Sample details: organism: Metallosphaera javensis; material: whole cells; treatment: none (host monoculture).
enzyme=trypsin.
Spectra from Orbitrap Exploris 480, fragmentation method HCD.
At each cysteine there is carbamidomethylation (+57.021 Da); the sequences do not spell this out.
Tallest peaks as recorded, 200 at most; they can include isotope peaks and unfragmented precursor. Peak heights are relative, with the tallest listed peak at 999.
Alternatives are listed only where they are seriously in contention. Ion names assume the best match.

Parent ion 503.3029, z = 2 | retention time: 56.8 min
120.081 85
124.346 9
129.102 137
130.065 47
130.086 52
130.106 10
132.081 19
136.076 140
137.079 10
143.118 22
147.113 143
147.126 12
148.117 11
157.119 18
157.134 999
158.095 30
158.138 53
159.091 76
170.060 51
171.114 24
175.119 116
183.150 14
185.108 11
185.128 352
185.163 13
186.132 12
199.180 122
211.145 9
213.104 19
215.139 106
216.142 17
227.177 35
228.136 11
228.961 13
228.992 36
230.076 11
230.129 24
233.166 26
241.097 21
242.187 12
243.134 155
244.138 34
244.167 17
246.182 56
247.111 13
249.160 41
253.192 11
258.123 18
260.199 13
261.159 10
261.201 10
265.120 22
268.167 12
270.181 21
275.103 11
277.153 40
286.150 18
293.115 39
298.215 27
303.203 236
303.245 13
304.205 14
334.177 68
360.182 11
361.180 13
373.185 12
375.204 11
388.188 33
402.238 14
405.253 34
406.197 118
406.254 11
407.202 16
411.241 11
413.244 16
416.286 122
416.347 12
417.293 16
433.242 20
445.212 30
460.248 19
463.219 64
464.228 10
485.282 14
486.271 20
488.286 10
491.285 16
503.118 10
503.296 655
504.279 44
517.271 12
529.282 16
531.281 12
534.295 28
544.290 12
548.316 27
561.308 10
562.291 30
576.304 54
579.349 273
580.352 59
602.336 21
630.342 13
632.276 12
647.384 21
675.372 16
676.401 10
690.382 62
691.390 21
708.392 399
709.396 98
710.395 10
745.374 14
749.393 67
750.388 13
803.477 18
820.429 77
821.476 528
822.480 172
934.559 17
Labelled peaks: 147.11 y1, 246.18 y2, 303.20 y3, 416.29 y4, 579.35 y5, 708.39 y6, 821.48 y7, 411.24 y7(2+), 934.56 y8, 185.13 b2, 298.22 b3, 129.10 y1-H2O, 130.09 y1-NH3, 690.38 y6-H2O, 402.24 y7-H2O(2+), 157.13 a2, 143.12 int. LG-CO, 171.11 int. LG, 199.18 int. LL-CO, 215.14 int. LE-CO, 227.18 int. LL, 243.13 int. LE, 249.16 int. YL-CO, 265.12 int. EY-CO, 270.18 int. LGV, 275.10 int. EY-H2O, 277.15 int. YL, 293.12 int. EY, 334.18 int. YLG, 388.19 int. LEY-H2O, 406.20 int. LEY, 433.24 int. YLGV, 463.22 int. EYLG, 136.08 imm Y, 130.11 y1-H2O+i, 137.08 imm Y+i, 148.12 y1+i, 158.14 a2+i, 186.13 b2+i, 216.14 int. LE-CO+i, 244.14 int. LE+i, 304.21 y3+i, 407.20 int. LEY+i, 417.29 y4+i, 580.35 y5+i, 691.39 y6-H2O+i, 709.40 y6+i, 710.40 y6+2i, 822.48 y7+i
Likeliest peptide: ALLEYLGVK (99%)
Modifications: none; Precursor mass error: +0.6 ppm; Share of listed intensity explained: 69%; Backbone bonds with an ion: 8 of 8; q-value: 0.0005; Measured neutral mass: 1004.591 Da